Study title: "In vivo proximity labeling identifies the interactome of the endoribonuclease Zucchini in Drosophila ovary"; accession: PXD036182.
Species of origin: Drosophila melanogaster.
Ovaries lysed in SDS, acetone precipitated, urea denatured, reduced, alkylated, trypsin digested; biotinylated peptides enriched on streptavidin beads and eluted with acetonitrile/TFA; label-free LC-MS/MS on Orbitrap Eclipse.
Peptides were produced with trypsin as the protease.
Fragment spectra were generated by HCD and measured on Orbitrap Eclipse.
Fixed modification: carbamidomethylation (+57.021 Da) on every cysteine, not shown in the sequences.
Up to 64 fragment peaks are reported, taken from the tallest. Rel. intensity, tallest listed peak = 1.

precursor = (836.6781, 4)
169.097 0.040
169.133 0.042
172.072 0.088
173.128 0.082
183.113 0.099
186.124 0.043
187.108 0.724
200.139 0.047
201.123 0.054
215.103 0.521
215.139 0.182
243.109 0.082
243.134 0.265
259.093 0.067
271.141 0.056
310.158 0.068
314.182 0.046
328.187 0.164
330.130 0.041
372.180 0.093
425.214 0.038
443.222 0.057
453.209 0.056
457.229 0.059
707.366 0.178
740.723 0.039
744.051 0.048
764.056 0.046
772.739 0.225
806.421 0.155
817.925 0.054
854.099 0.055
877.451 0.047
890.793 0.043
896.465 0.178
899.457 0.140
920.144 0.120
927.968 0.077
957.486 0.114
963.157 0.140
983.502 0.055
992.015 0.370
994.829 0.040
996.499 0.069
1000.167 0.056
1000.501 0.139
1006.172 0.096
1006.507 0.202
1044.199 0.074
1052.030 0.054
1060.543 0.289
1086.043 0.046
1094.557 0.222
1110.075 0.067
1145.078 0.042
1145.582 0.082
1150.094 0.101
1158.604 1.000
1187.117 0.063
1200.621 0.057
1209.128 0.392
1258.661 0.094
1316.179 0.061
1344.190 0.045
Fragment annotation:
  817.925 y13++
  899.457 y14++
  992.015 y16++
  1060.543 y17++
  707.366 y17+++
  1110.075 y18++
  1158.604 y19++
  772.739 y19+++
  1209.128 y20++
  806.421 y20+++
  1258.661 y21++
  877.451 y22+++
  1344.190 y23++
  896.465 y23+++
  920.144 y24+++
  963.157 y25+++
  1006.172 y26+++
  215.103 b2
  328.187 b3
  457.229 b4
  186.124 y2-H2O
  983.502 y16-NH3++
  1052.030 y17-NH3++
  1150.094 y19-NH3++
  1200.621 y20-NH3++
  187.108 a2
  172.072 int(GN)
  173.128 int(VT-CO)
  183.113 int(VT-H2O)
  201.123 int(VT)
  215.139 int(LE-CO)
  243.109 int(AGN)
  243.134 int(LE)
  259.093 int(EE)
  271.141 int(GNV)
  330.130 int(EEA)
  1006.507 y26+++ isotope
Interpretation: DVLEEAGNVTPVHGKYYMLASQYYRRVGK
Estimated probability: 99%
Alternative assignments: none
Mods: none; Theoretical neutral mass: 3342.6819 Da; Cleavages seen: 14 of 28; Source protein: 26S proteasome non-ATPase regulatory subunit 13 (Rpn9, Q7KMP8); Location: 146-174; Organism: Drosophila melanogaster; Observed mass: 3342.683 Da; Stretches of unproven order: D1-V2, G14-K15, Y17-K29